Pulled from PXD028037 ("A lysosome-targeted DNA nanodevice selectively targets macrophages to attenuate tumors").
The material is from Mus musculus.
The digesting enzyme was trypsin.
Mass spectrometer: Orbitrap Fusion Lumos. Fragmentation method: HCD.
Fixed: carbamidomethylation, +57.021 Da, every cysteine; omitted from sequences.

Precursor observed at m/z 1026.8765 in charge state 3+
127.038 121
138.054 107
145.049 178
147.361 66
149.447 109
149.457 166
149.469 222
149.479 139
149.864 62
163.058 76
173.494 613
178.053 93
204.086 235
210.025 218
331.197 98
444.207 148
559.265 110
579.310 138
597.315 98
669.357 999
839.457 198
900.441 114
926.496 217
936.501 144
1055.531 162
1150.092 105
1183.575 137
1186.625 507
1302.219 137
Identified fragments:
- y6, 669.357
- y8 +GL, 839.457
- y9 +S, 926.496
- y10 +E, 1055.531
- y11 +Q, 1183.575
- b12, 1186.625
Plausible peptides:
1. SDPAVLHPGQALPPTTLSLQESGLPPQEAK (60%)
Precursor neutral mass: 3077.608 Da